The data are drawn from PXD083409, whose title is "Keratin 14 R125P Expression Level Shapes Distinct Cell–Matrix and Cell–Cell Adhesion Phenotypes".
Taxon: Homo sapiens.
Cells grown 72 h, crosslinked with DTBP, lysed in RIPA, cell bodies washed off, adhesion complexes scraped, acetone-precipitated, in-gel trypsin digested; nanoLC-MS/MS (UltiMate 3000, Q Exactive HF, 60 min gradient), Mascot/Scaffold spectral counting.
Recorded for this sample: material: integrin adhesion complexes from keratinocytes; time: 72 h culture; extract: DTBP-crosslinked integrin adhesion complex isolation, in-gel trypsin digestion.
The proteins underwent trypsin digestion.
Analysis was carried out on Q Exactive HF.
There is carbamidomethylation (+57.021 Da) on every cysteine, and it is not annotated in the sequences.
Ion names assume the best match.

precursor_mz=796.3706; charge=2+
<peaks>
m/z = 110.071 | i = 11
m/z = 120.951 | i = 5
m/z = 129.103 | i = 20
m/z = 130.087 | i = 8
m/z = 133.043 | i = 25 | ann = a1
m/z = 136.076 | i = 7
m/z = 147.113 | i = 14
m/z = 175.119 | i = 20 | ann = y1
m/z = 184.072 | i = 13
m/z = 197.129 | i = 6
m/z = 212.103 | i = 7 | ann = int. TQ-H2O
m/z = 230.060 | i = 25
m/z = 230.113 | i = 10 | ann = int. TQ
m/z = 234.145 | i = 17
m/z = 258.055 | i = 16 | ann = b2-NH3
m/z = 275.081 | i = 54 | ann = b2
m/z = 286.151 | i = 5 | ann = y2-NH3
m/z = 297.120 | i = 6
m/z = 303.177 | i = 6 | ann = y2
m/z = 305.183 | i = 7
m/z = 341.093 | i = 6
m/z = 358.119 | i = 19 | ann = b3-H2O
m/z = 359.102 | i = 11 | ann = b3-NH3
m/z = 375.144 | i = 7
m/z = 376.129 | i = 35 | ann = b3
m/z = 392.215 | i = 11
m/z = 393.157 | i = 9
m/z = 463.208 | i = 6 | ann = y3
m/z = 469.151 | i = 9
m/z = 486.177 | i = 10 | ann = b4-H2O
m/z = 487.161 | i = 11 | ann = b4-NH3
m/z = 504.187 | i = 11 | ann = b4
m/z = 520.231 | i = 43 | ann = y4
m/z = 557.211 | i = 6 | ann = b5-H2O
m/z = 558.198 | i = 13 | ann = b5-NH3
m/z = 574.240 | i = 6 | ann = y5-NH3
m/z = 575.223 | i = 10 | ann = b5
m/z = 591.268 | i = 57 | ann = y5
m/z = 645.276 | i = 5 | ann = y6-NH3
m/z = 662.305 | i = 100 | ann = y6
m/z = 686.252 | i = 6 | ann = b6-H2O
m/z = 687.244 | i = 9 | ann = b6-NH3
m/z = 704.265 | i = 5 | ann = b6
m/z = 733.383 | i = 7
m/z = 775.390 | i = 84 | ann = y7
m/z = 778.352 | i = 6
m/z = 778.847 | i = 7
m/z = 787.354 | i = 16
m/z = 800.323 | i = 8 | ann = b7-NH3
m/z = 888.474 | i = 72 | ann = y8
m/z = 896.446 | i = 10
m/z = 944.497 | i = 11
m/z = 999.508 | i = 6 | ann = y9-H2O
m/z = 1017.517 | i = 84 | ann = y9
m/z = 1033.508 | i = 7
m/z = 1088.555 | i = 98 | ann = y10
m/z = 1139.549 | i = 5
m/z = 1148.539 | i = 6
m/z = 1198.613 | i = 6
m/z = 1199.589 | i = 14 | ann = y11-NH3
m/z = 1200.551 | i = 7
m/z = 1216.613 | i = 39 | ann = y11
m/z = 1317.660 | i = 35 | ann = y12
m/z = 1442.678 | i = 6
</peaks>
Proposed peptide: CNTQAELLAAGCQR
Conf.: confident
Modified residues: only the fixed ones; Elemental formula: C62H106N22O23S2; Calculated mass: 1590.7243 Da; Error: +1.5 ppm; Intensity explained: 77%; Cleavages seen: 12 of 13; Source protein: Integrin beta-4 (ITGB4, P16144); Position in protein: 61-74; Protein's organism: Homo sapiens; Residues whose order the peaks leave open: C1-N2